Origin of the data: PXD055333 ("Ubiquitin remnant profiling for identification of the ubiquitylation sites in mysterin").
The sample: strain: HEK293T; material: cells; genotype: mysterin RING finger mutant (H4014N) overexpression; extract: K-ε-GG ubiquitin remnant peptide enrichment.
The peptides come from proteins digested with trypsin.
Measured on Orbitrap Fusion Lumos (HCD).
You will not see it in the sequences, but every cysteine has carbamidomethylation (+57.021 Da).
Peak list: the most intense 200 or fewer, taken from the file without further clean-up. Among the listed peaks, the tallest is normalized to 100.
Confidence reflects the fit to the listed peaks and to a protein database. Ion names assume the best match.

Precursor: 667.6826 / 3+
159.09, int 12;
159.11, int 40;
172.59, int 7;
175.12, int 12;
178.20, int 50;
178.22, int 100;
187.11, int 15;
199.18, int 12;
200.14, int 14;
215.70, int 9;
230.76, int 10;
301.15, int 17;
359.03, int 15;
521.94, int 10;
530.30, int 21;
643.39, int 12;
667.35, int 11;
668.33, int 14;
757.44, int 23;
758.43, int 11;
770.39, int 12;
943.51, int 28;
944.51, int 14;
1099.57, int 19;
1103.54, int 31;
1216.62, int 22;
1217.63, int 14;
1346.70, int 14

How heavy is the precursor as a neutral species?
In daltons, 2000.026, from (m/z − 1.00728) × 3.

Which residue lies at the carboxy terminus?
Arginine, i.e. R.

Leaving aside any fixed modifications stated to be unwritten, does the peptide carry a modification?
Yes, specifically a diglycine remnant of ubiquitin on K5.

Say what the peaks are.
y1 +R = 175.12, y4 +QNI = 530.30, y5 +L = 643.39, y6 +N = 757.44, y7 +W = 943.51, y8 +C = 1103.54, y9 +I = 1216.62, b2 +SV = 187.11, b3 +N = 301.15, a2 = 159.11, immonium W = 159.09, y9 isotope = 1217.63

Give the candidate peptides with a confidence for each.
SVNIK(gg)EICWNLQNIR
Probability correct: 0.99

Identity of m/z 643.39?
m/z 643.39 is labelled y5, which refers to the last 5 residues (LQNIR), charge 1+.

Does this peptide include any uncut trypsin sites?
It has none.

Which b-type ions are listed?
b2 and b3.